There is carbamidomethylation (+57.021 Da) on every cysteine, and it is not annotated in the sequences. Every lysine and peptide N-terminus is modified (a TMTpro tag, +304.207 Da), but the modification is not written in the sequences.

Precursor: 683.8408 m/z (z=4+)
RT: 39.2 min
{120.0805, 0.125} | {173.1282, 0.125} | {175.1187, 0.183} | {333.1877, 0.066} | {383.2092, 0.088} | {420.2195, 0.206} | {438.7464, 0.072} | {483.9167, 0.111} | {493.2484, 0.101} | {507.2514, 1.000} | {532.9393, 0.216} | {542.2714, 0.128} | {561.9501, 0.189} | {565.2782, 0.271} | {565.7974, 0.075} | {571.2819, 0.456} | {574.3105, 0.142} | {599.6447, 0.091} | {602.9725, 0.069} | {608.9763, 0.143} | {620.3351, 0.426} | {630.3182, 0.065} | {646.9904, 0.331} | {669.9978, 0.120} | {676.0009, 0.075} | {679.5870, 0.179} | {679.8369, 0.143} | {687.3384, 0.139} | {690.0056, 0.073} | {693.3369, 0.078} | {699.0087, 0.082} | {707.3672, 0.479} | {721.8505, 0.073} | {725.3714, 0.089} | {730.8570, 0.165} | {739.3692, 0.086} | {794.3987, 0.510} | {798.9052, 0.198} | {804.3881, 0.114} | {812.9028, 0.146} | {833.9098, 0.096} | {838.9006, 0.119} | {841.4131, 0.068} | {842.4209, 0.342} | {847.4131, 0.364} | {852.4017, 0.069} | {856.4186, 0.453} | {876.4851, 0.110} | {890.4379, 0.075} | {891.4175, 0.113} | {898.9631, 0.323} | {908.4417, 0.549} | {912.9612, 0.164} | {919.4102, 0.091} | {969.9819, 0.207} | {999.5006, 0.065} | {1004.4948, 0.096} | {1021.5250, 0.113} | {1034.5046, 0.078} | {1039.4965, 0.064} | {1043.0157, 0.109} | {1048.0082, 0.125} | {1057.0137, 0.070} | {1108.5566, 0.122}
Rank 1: RGVSGDRDENSFSLNSSISSSAR [99%]
Calculated monoisotopic mass: 2731.3446 Da
Mass error: -3.8 ppm
Matched intensity: 72%
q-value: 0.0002
Observed mass: 2731.334 Da
Order taken from the database: R1-D6, R7-D8, E9-S11, S21-A22
Ion assignments: 175.1187 [y1], 333.1877 [y3], 420.2195 [y4], 507.2514 [y5], 620.3351 [y6], 707.3672 [y7], 794.3987 [y8], 908.4417 [y9], 1021.5250 [y10], 1108.5566 [y11], 876.4851 [b6], 438.7464 [b6++], 574.3105 [b8++], 383.2092 [b8+++], 739.3692 [b11++], 493.2484 [b11+++], 812.9028 [b12++], 542.2714 [b12+++], 856.4186 [b13++], 571.2819 [b13+++], 912.9612 [b14++], 608.9763 [b14+++], 969.9819 [b15++], 646.9904 [b15+++], 676.0009 [b16+++], 1057.0137 [b17++], 890.4379 [y9-H2O], 891.4175 [y9-NH3], 1004.4948 [y10-NH3], 565.7974 [b8-NH3++], 630.3182 [b9-NH3++], 687.3384 [b10-NH3++], 730.8570 [b11-NH3++], 804.3881 [b12-NH3++], 847.4131 [b13-H2O++], 1048.0082 [b17-H2O++], 679.5870 [prec-NH3++++], 120.0805 [imm(F)], 679.8369 [prec-NH3++++ M+1]

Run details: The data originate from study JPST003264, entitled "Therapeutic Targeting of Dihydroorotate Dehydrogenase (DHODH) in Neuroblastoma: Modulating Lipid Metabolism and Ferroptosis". The sample was obtained from Homo sapiens. Conditions of this sample: strain: SK-N-BE(2)C; material: cells; medium: DMEM with 10% fetal bovine serum; mixed conditions: Regorafenib vs DMSO vehicle, DHODH shRNA knockdown vs LacZ control; fraction: fraction 7. The proteins were cleaved with trypsin. Precursors were fragmented using HCD; instrument: Orbitrap Fusion Lumos.